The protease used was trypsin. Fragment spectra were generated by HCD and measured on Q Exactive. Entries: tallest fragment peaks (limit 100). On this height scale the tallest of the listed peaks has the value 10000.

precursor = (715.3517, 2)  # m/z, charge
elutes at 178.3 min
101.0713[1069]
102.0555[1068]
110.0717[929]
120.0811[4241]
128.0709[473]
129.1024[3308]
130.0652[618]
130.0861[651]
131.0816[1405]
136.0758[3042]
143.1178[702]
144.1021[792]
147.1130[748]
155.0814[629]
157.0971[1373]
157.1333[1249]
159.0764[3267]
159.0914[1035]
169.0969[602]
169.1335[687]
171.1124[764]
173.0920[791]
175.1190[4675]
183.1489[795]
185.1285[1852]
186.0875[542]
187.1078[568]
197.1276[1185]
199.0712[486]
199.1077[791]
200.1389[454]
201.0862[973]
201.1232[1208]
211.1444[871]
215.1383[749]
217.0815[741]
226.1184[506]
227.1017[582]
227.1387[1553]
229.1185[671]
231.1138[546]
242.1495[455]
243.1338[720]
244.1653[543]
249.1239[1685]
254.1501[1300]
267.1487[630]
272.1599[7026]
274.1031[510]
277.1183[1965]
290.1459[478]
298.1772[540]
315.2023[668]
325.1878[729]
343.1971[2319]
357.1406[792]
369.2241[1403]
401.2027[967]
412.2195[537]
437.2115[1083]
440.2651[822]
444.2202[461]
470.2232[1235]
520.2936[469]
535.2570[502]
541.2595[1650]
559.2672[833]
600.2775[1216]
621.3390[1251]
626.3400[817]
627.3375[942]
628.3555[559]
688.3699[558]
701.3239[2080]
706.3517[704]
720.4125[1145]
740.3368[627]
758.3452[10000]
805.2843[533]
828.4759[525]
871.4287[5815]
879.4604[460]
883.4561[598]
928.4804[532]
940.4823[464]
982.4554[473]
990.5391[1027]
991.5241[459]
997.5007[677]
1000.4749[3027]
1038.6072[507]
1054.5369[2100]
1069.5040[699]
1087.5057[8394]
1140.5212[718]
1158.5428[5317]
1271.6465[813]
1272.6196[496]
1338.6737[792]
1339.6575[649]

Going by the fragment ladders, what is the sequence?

The neutral mass calculated from the precursor m/z 715.3517 and charge 2+ is 1428.689 Da.

From a start of water plus a proton (19.018), the y ions read from the C-terminal end:
y1 175.1190: +156.1012 = R
y2 290.1459: +115.0269 = D
y3 437.2115: +147.0656 = F
y4 600.2775: +163.0660 = Y
y5 701.3239: +101.0464 = T
y6 758.3452: +57.0213 = G
y7 871.4287: +113.0835 = L/I
y8 1000.4749: +129.0462 = E
y9 1087.5057: +87.0308 = S
y10 1158.5428: +71.0371 = A
From the last y ion up to MH+: 271.15 = an unassigned stretch

b series read N-terminus first; origin at a proton (1.007):
b2 159.0764: +158.0691 = a gap, perhaps A + S, or G + T
b3 272.1599: +113.0835 = L/I
b4 343.1971: +71.0372 = A
b6 559.2672: +216.0701 = a gap, perhaps D + T, or E + S

Result: [158.0691]LASELGTYFDR, incomplete where a mass is shown. Any L could be I.

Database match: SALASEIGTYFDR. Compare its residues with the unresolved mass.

158.0691 = SA (calculated 158.069)
Whole peptide: calculated 1428.689 Da, measured 1428.689.

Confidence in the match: near certain, 99%
Fragment matches:
imm E	102.0555
imm F	120.0811
a2	131.0816
imm Y	136.0758
int(IG-CO)	143.1178
int(AL-CO)	157.1333
b2	159.0764
int(IG)	171.1124
y1	175.1190
int(AL)	185.1285
int(SE-H2O)	199.0712
int(EI-CO)	215.1383
int(SE)	217.0815
int(EI)	243.1338
a3	244.1653
b3-H2O	254.1501
b3	272.1599
y2	290.1459
a4	315.2023
b4-H2O	325.1878
b4	343.1971
int(LASE)	401.2027
b5-H2O	412.2195
y3	437.2115
y9-H2O^2+	535.2570
b6-H2O	541.2595
b6	559.2672
y4	600.2775
y5	701.3239
parent-H2O^2+	706.3517
y6-H2O	740.3368
y6	758.3452
y7	871.4287
y8-H2O	982.4554
y8	1000.4749
y9-H2O	1069.5040
y9	1087.5057
y10-H2O	1140.5212
y10	1158.5428